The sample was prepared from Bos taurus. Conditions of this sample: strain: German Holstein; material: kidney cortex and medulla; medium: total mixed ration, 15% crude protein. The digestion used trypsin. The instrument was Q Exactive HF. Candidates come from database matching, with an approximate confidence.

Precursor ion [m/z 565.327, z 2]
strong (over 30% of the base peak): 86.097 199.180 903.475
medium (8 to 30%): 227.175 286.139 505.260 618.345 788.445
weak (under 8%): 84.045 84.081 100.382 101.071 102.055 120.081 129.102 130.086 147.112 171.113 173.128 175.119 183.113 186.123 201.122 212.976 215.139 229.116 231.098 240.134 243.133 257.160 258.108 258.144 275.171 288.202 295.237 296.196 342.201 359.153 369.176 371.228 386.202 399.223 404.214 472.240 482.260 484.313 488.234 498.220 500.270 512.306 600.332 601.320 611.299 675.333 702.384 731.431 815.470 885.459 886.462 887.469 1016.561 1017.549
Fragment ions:
y1 +K	147.112
y2 +Q	275.171
y3 +E	404.214
y4 +T	505.260
y5 +L	618.345
y6 +I	731.431
y7 +G	788.445
y8 +D	903.475
y9 +I	1016.561
b2 +LI	227.175
b3 +D	342.201
b4 +G	399.223
b5 +I	512.306
y1-18	129.102
y1-17	130.086
y2-18	257.160
y2-17	258.144
y3-18	386.202
y4-17	488.234
y5-18	600.332
y5-17	601.320
y8-18	885.459
y9-17^2	500.270
a2	199.180
a4	371.228
a5	484.313
GI internal	171.113
ID-28 internal	201.122
LT internal	215.139
ID internal	229.116
TE internal	231.098
EQ internal	258.108
IDG internal	286.139
TEQ internal	359.153
LTEQ internal	472.240
imm. E-18	84.045
imm. K-17	84.081
imm. L/I	86.097
imm. Q	101.071
imm. E	102.055
ID: LIDGILTEQK
Reliability: secure, 99%
PTMs: none
Explained intensity: 89%
Backbone bonds with an ion: 9 of 9
Precursor neutral mass: 1128.639 Da
Order not fixed by the main ion series: none